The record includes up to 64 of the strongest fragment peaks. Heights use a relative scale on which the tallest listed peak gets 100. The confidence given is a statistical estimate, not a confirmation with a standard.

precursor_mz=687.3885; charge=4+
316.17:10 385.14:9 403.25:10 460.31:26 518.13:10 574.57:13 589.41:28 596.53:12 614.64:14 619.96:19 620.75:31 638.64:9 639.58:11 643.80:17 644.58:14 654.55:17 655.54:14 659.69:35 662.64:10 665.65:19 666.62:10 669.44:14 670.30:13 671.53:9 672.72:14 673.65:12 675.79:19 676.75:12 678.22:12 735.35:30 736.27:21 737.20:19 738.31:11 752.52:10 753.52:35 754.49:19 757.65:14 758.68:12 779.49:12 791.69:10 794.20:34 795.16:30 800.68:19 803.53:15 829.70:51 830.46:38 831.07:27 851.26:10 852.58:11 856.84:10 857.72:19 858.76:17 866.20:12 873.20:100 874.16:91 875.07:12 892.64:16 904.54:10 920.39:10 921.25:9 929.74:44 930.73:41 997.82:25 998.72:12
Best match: SLGSLPVVPLALENPIELTLTEWVR [high]
Molecular formula: C127H208N30O37; Calculated mass: 2745.5317 Da; Observed mass: 2745.525 Da; Residues the ladder does not order: S1-V7, P9-L10, A11-L12, E13-L18, L20-T21, W23-R25
Fragment ions: {"753.52": "b8", "589.41": "y4", "460.31": "y3", "997.82": "y17++", "754.49": "b8 M+1", "800.68": "y13++", "654.55": "b7", "892.64": "y15++", "803.53": "y6", "574.57": "b12++", "904.54": "y7"}

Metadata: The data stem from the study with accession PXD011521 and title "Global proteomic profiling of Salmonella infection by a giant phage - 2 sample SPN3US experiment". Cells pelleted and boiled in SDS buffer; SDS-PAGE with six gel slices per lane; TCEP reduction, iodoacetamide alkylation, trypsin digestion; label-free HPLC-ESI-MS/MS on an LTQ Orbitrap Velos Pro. The sample was digested using trypsin. The instrument was LTQ Orbitrap Velos. The fragment scans are low resolution (about ±0.5 m/z).